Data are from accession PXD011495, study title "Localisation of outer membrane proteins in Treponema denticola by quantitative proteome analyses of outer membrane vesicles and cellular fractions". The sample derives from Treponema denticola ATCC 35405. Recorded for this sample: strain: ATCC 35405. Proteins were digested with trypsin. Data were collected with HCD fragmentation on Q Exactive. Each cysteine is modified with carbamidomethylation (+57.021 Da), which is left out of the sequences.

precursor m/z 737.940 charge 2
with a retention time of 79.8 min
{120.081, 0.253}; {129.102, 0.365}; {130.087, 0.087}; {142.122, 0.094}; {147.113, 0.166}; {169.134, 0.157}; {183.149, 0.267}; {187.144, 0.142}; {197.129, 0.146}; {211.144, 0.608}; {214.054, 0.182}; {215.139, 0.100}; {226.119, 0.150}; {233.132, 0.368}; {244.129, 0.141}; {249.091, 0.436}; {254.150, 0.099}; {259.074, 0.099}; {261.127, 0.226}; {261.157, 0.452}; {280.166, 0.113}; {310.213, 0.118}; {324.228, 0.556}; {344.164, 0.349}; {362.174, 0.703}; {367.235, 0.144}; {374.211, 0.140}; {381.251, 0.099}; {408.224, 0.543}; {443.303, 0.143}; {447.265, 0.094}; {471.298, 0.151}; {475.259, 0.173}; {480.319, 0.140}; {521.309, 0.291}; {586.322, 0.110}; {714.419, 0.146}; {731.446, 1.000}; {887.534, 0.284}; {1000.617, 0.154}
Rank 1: ITM[+15.9949]LLGVPLLFNK 99%
Share of listed intensity explained: 87%; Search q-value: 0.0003; Protein match: Long-chain-fatty-acid--CoA ligase, putative (TDE_0942, Q73P57); Position in protein: 271-283
Interpreted peaks:
731.446,y_6
362.174,b_3
211.144,internal PL
324.228,internal PLL
408.224,y_3
261.157,y_2
249.091,internal TM[+15.9949]
233.132,internal M[+15.9949]L-CO
129.102,y_1-H2O
344.164,b_3-H2O
521.309,y_4
887.534,y_8
183.149,internal PL-CO
120.081,immonium F
261.127,internal M[+15.9949]L
475.259,b_4
147.113,y_1
1000.617,y_9
471.298,internal PLLF
714.419,y_6-NH3
197.129,b_2-H2O
367.235,internal LGVP
187.144,a_2
244.129,y_2-NH3
374.211,internal M[+15.9949]LL
310.213,internal VPL
215.139,b_2
254.150,internal GVP
447.265,a_4
130.087,y_1-NH3